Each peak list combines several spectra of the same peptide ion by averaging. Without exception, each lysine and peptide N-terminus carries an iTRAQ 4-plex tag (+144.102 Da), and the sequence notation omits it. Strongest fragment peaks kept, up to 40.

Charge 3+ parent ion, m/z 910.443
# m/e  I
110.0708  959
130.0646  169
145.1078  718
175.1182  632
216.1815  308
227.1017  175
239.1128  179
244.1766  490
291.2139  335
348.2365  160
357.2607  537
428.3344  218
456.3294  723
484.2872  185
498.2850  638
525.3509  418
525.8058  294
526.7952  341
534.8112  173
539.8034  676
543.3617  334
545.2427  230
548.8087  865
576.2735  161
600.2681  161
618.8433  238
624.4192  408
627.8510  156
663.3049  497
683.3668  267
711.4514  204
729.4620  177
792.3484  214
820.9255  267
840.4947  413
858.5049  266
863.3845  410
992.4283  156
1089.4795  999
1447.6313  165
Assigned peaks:
175.1182	y1 +R
576.2735	y5
663.3049	y6 +S
792.3484	y7 +E
863.3845	y8 +A
992.4283	y9 +E
1089.4795	y10 +P
545.2427	y10++
1447.6313	y13 +TEQ
244.1766	b1 +V
357.2607	b2 +L
456.3294	b3 +V
543.3617	b4 +S
729.4620	b6 +VS
858.5049	b7 +E
498.2850	b8++ +H
548.8087	b9++ +T
820.9255	b13++
600.2681	y11-H2O++
525.3509	b4-H2O
624.4192	b5-H2O
711.4514	b6-H2O
840.4947	b7-H2O
539.8034	b9-H2O++
683.3668	b11-H2O++
216.1815	a1
428.3344	a3
227.1017	int PE
239.1128	int HT
110.0708	imm H
145.1078	whole tag
Best candidate: VLVSVSEHTWTEQPEAESSQADR
Reliability: very strong
Not ruled out: none
Mods: only the fixed ones | Theoretical neutral mass: 2728.3062 Da | Intensity explained: 86% | Order not shown by the fragments: V5-S6, T11-Q13, S19-D22

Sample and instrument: The sample under study is from Plasmodium falciparum. Fragmentation used: HCD.